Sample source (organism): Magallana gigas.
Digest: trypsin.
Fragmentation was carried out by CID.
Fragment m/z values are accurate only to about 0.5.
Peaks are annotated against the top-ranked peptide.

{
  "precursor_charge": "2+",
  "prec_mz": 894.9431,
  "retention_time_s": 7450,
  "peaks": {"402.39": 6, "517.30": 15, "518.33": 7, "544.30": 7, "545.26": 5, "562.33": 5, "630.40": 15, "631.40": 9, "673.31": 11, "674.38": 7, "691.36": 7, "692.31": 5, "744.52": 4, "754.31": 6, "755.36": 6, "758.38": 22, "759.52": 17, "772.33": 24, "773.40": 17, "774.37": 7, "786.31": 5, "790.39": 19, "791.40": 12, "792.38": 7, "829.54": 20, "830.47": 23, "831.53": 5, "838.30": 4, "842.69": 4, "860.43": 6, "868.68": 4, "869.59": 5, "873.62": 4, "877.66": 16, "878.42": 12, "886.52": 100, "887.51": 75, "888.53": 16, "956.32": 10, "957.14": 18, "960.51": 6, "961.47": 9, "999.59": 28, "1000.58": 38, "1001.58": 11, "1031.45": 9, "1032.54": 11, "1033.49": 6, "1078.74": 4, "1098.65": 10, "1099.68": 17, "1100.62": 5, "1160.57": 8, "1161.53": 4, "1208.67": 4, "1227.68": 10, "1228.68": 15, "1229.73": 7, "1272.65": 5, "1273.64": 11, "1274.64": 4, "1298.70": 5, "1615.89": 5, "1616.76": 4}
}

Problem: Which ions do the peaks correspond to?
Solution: 402.39: y(3) +NLR, 517.30: y(4) +D, 630.40: y(5) +I, 758.38: y(6) +Q, 829.54: y(7) +A, 886.52: y(8) +G, 999.59: y(9) +I, 1098.65: y(10) +V, 1227.68: y(11) +E, 562.33: b(5), 691.36: b(6) +E, 790.39: b(7) +V, 960.51: b(9) +IG, 1031.45: b(10) +A, 1272.65: b(12) +QI, 869.59: y(8)-NH3, 544.30: b(5)-H2O, 673.31: b(6)-H2O, 772.33: b(7)-H2O, 791.40: b(7) isotope

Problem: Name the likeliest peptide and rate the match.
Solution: SMEDVEVIGAQIDNLR 0.99

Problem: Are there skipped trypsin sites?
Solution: None present.

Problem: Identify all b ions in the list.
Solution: b5, b6, b7, b9, b10 and b12.